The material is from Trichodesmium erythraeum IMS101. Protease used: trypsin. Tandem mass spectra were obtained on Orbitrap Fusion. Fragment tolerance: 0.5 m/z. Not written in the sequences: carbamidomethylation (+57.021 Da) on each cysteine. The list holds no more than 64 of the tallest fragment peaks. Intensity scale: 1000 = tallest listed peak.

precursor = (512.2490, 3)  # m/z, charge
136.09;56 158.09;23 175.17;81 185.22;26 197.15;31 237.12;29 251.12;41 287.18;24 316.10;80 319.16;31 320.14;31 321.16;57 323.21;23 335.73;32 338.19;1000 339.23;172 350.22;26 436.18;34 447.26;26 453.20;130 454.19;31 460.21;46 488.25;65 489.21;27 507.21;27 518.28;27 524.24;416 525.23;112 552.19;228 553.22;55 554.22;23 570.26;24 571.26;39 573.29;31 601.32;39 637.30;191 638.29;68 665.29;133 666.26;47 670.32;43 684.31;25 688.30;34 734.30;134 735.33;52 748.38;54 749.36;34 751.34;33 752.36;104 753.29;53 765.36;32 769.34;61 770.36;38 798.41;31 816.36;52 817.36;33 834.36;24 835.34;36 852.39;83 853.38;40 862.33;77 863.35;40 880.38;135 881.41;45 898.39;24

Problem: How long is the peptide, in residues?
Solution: 13 residues long.

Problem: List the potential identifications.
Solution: EGM[Oxidation]VHISQIADYR [near certain, 99%]

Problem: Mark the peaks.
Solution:
m/z 175.17: y1 +R
m/z 338.19: y2 +Y
m/z 453.20: y3 +D
m/z 524.24: y4 +A
m/z 637.30: y5 +I
m/z 765.36: y6 +Q
m/z 852.39: y7 +S
m/z 601.32: y10^2+ +VHI
m/z 570.26: b5
m/z 898.39: b8 +ISQ
m/z 158.09: y1-NH3
m/z 321.16: y2-NH3
m/z 436.18: y3-NH3
m/z 507.21: y4-NH3
m/z 316.10: b3-H2O
m/z 665.29: b6-H2O
m/z 752.36: b7-H2O
m/z 880.38: b8-H2O
m/z 552.19: b5-H2O or y9^2+
m/z 136.09: Imm-Y
m/z 454.19: y3 13C
m/z 525.23: y4 13C
m/z 638.29: y5 13C
m/z 666.26: b6-H2O 13C
m/z 753.29: b7-H2O 13C
m/z 853.38: y7 13C

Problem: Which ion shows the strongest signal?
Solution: It is y2 at m/z 338.19: the last 2 residues (YR), charge 1+.

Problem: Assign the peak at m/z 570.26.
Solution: m/z 570.26 is b5: the first 5 residues (EGMVH), charge 1+.